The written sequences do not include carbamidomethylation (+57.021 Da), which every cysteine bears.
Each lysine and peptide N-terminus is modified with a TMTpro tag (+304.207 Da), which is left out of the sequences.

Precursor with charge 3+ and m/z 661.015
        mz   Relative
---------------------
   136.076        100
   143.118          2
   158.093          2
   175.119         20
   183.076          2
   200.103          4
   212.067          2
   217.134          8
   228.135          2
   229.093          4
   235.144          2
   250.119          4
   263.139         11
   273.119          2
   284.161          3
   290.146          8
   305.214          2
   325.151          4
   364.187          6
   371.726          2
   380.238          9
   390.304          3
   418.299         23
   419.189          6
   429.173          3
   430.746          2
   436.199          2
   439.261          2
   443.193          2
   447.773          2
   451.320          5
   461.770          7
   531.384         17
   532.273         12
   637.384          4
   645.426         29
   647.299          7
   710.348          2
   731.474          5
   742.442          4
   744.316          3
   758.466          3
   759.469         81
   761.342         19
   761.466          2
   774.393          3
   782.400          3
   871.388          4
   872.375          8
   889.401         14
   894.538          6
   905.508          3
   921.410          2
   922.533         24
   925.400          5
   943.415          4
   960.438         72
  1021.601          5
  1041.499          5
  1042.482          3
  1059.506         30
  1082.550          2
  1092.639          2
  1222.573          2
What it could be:
#1 LLNNYVAQNDIEDR, confident, 99%
Modified residues: only the fixed ones
Formula: C79[13C]7H138N22[15N]2O29
Calculated monoisotopic mass: 1980.0237 Da
Explained intensity: 86%
Bond coverage: 13 of 13
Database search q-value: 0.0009
Taxon: Mus musculus
Order taken from the database: none
Peak assignments:
y1	175.119
y2	290.146
y3	419.189
y4	532.273
y5	647.299
y6	761.342
y7	889.401
y8	960.438
y9	1059.506
y10	1222.573
b1	418.299
b2	531.384
b3	645.426
b4	759.469
b5	922.533
b6	1021.601
b7	1092.639
y1-NH3	158.093
y2-NH3	273.119
y6-NH3	744.316
y7-H2O	871.388
y7-NH3	872.375
y7-H2O²⁺	436.199
y8-NH3	943.415
y9-H2O	1041.499
y9-NH3	1042.482
b4-NH3	742.442
b5-NH3	905.508
a1	390.304
a4	731.474
a5	894.538
int. AQ	200.103
int. LN	228.135
int. NN	229.093
int. YV-CO	235.144
int. YV	263.139
int. AQND	429.173
immonium Y	136.076
whole tag	305.214

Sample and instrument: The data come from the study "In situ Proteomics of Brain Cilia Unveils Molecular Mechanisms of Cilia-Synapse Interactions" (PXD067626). The sample under study is from Mus musculus. For digestion, trypsin was used. Fragmentation | HCD.